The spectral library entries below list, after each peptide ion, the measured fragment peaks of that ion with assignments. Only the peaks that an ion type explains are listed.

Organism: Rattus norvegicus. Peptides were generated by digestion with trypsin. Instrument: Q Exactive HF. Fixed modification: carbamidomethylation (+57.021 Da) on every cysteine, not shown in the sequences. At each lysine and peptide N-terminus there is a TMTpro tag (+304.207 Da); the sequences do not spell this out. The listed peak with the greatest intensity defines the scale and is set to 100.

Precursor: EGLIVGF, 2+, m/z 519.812
120.081[26] "imm F"
157.097[6] "internal VG"
166.086[33] "y1"
185.165[2] "internal IV-CO"
213.160[1] "internal IV"
223.108[25] "y2"
305.215[2] "whole tag"
322.176[2] "y3"
406.263[1] "a1"
434.257[7] "b1"
491.279[23] "b2"
576.368[24] "a3"
604.363[100] "b3"
689.452[13] "a4"
717.447[67] "b4"
788.520[1] "a5"
816.515[6] "b5"
873.537[3] "b6"
How sure: 0.99

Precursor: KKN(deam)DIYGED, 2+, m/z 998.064
305.214[3] "whole tag"
737.517[5] "b1"
1169.818[2] "b2"
1258.613[4] "y8"
1284.846[14] "b3"
1399.873[39] "b4"
1484.959[1] "a5"
1512.957[10] "b5"
1648.024[5] "a6"
1676.019[11] "b6"
1733.040[5] "b7"
1834.090[3] "a8"
1862.084[11] "b8"
1995.123[100] "precursor"
How sure: 0.99

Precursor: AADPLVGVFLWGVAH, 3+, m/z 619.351
110.071[12] "imm H"
120.081[66] "imm F"
156.077[31] "y1"
159.092[16] "imm W"
227.114[21] "y2"
304.166[6] "internal GVF"
305.215[40] "whole tag"
343.176[6] "internal WGV"
348.257[48] "a1"
376.252[7] "b1"
383.204[19] "y4"
447.288[10] "b2"
562.315[100] "b3"
569.283[20] "y5"
659.368[77] "b4"
682.364[9] "y6"
744.455[9] "a5"
772.452[66] "b5"
829.439[13] "y7"
871.521[6] "b6"
928.544[17] "b7"
985.527[10] "y9"
How sure: 0.99

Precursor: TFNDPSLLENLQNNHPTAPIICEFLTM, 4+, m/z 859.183
120.081[54] "imm F"
150.058[13] "y1"
157.097[5] "internal PS-CO"
167.082[8] "internal PS-H2O"
183.149[9] "internal PI-CO"
185.092[6] "internal PS"
211.144[8] "internal PI"
215.139[8] "internal LT"
251.106[26] "y2"
277.117[6] "internal EF"
290.081[18] "internal CE"
305.215[8] "whole tag"
403.165[6] "internal ICE"
406.263[13] "b1"
437.149[10] "internal CEF"
553.330[9] "b2"
667.373[14] "b3"
782.401[100] "b4"
948.475[58] "b6-H2O"
966.486[39] "b6"
1061.561[17] "b7-H2O"
1079.571[29] "b7"
1192.657[13] "b8"
1321.697[5] "b9"
1548.826[11] "b11"
2042.028[7] "b15"
2222.115[6] "b17-H2O"
2294.150[16] "b18-NH3"
2311.166[28] "b18"
2504.287[11] "b20-NH3"
2521.304[27] "b20"
2634.393[10] "b21"
How sure: 0.99